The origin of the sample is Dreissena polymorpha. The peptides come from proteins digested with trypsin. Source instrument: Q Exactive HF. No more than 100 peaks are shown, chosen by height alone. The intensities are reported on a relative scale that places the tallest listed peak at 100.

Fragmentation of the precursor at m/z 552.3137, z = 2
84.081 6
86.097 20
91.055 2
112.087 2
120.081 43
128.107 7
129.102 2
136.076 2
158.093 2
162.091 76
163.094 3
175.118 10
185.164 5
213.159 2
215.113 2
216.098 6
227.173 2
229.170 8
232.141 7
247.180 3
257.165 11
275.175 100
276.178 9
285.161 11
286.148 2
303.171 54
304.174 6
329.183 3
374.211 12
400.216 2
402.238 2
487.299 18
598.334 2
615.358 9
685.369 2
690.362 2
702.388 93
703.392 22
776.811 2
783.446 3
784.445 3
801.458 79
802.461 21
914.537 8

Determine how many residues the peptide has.
Length: 10 residues.

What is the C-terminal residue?
The residue is arginine (R).

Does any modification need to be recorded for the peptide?
Yes, it bears acetylation on the N-terminus.

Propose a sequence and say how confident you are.
1. [Acetyl]-FLVSQLAAGR (0.85)
2. another sequence or form (0.15)

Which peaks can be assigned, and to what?
m/z 175.118: y1
m/z 232.141: y2
m/z 374.211: y4
m/z 487.299: y5
m/z 615.358: y6
m/z 702.388: y7
m/z 914.537: y9
m/z 303.171: b2
m/z 402.238: b3
m/z 801.458: b7
m/z 158.093: y1-NH3
m/z 215.113: y2-NH3
m/z 286.148: y3-NH3
m/z 598.334: y6-NH3
m/z 685.369: y7-NH3
m/z 285.161: b2-H2O
m/z 783.446: b7-H2O
m/z 162.091: a1
m/z 275.175: a2
m/z 185.164: int(LV-CO)
m/z 213.159: int(LV)
m/z 216.098: int(SQ)
m/z 329.183: int(SQL)
m/z 400.216: int(SQLA)
m/z 86.097: Imm-L/I
m/z 112.087: Imm-R-NH3
m/z 120.081: Imm-F
m/z 163.094: a1 isotope
m/z 276.178: a2 isotope
m/z 304.174: b2 isotope
m/z 703.392: y7 isotope
m/z 784.445: b7-H2O isotope
m/z 802.461: b7 isotope